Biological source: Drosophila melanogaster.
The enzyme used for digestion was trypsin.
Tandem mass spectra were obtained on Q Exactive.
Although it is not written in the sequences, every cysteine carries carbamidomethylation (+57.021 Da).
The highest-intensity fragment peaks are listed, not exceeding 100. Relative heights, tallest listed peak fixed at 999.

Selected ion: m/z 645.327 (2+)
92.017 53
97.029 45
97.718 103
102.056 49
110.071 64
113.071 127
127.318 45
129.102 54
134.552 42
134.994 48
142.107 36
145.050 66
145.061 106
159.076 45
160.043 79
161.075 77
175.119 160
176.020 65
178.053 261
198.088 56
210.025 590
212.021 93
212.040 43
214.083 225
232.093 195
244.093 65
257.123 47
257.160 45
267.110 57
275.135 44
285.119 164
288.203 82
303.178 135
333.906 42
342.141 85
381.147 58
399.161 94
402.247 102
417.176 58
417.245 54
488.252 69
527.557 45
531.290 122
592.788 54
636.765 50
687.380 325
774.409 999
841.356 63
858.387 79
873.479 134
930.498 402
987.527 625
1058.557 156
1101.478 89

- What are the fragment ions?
  175.119 y1, 303.178 y2, 402.247 y3, 531.290 y4, 687.380 y6, 774.409 y7, 873.479 y8, 930.498 y9, 987.527 y10, 1058.557 y11, 145.061 b2, 232.093 b3, 417.176 b6, 214.083 b3-H2O, 285.119 b4-H2O, 342.141 b5-H2O, 399.161 b6-H2O, 159.076 int SA, 102.056 imm E

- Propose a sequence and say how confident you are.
  SGSAGGVSGVEVQR (almost certain)

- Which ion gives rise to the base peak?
  That's y7 at m/z 774.409, in other words the last 7 residues (SGVEVQR), charge 1+.

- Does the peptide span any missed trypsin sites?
  No, none.